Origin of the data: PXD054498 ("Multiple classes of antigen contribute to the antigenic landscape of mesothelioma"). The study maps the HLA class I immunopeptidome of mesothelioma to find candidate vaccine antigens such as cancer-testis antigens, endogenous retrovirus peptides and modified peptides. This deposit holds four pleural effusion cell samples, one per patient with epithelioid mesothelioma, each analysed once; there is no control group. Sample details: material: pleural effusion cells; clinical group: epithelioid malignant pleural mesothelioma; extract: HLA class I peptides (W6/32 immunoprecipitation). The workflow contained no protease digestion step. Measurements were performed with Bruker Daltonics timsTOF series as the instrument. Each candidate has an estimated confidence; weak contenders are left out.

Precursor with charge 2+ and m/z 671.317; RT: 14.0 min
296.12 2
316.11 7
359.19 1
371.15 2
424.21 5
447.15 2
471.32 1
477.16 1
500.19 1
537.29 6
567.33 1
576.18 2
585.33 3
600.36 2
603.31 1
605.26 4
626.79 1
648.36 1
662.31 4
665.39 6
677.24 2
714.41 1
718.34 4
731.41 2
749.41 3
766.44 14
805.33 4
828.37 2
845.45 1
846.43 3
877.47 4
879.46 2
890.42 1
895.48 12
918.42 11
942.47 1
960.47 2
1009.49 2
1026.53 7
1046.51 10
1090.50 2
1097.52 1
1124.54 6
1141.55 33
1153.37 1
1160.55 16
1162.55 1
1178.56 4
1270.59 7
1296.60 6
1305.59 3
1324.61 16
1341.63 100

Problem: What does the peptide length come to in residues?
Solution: A total of 11 residues.

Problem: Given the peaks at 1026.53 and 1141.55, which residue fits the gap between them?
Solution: The step is 115.02; aspartate (D) has residue mass 115.03 and matches it.

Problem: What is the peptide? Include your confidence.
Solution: AEDMETKIKNY
Confidence: 99%

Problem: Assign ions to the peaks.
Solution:
296.12	y2
316.11	b3
359.19	ETK internal
424.21	y3
447.15	b4
471.32	TKIK internal
477.16	DMET internal
537.29	y4
576.18	b5
626.79	y10-H2O^2
648.36	y5-NH3
662.31	p-H2O^2
665.39	y5
677.24	b6
749.41	y6-NH3
766.44	y6
805.33	b7
877.47	y7-H2O
890.42	a8
895.48	y7
918.42	b8
1009.49	y8-NH3
1026.53	y8
1046.51	b9
1124.54	y9-NH3
1141.55	y9
1160.55	b10
1270.59	y10
1341.63	p

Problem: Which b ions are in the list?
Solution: b3, b4, b5, b6, b7, b8, b9 and b10.